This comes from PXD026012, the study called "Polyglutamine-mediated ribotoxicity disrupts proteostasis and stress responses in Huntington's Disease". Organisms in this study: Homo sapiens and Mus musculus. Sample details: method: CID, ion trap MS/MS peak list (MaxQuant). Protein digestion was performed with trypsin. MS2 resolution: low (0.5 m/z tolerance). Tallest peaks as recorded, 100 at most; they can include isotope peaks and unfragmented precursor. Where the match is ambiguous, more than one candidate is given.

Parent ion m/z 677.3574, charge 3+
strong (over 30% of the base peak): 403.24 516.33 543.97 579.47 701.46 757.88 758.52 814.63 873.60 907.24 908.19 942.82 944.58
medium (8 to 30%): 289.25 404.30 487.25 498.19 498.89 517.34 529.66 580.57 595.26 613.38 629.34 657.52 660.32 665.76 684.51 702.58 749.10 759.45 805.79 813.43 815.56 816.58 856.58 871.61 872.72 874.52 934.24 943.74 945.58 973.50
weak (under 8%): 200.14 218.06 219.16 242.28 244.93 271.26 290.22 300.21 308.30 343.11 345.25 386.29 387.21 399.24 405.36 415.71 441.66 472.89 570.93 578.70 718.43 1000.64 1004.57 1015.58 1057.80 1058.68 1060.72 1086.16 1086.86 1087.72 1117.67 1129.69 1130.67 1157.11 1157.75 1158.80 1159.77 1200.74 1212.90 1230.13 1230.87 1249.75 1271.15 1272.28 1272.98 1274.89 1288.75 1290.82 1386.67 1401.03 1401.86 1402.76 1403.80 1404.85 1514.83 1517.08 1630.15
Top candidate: [Carbamyl]-NIKTIAEC[Carbamidomethyl]LADELINAAK
Certainty: 70%
Other contenders: NIK[Carbamyl]TIAEC[Carbamidomethyl]LADELINAAK (15%); something else (15%)
The fragments leave the site open.
Identified fragments (first sequence):
y2	218.06
y3	289.25
y4	403.24
y5	516.33
y6	629.34
y7	758.52
y8	873.60
y9	944.58
y9 2+	472.89
y10	1057.80
y10 2+	529.66
b3	399.24
b5	613.38
b6	684.51
b7	813.43
b8	973.50
b8 2+	487.25
b9 2+	543.97
b10	1157.75
b10 2+	579.47
b12	1401.86
b12 2+	701.46
b13	1514.83
b13 2+	757.88
b14 2+	814.63
b16 2+	907.24
b17 2+	942.82
y4-NH3	386.29
y5-H2O	498.19
y8-NH3	856.58
b5-H2O	595.26
b13-H2O 2+	749.10
b14-H2O 2+ or b14-NH3 2+	805.79
b15 2+ or y16-H2O 2+	871.61
y4 isotope	404.30
y5 isotope	517.34
y7 isotope	759.45
y8 isotope	874.52
y9 isotope	945.58
b12 isotope	1402.76